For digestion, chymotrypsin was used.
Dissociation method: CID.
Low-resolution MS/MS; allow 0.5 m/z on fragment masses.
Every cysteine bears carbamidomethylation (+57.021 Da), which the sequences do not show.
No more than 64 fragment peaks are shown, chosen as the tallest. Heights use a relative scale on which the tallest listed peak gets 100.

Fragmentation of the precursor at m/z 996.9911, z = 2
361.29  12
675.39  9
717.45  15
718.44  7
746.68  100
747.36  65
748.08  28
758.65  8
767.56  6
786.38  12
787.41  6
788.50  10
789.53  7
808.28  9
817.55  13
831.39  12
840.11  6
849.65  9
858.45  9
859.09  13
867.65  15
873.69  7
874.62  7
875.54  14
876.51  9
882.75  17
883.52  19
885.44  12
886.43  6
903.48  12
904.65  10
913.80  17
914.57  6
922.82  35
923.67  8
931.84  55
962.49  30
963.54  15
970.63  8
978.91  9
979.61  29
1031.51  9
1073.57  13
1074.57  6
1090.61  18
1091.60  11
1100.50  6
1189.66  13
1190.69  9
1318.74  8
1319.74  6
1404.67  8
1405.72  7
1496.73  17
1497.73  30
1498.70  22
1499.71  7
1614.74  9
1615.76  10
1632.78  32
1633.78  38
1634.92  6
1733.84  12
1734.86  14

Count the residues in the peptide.
19 residues.

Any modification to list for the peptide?
Modifications to report: none.

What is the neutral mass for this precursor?
With 1.00728 as the proton mass, (m/z − 1.00728) × 2 = 1991.968 Da.

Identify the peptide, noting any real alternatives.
{"EVSSSGQEVQSSAKEVTQL": "very strong, 99%"}

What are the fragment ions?
y3 at 361.29, y6 at 717.45, y7 at 788.50, y8 at 875.54, y9 at 962.49, y10 at 1090.61, y11 at 1189.66, y12 at 1318.74, b7 at 675.39, b9 at 903.48, b10 at 1031.51, b14 at 1404.67, b15++ at 767.56, b16 at 1632.78, b17 at 1733.84, b17++ at 867.65, y8-NH3 at 858.45, y10-NH3 at 1073.57, b8-H2O at 786.38, b9-H2O at 885.44, b11-H2O at 1100.50, b16-H2O at 1614.74, b16-NH3 at 1615.76, y6 iso1 at 718.44, y8 iso1 at 876.51, y9 iso1 at 963.54, y10-NH3 iso1 at 1074.57, y10 iso1 at 1091.60, y11 iso1 at 1190.69, y12 iso1 at 1319.74, b14 iso1 at 1405.72, b16 iso1 at 1633.78, b17 iso1 at 1734.86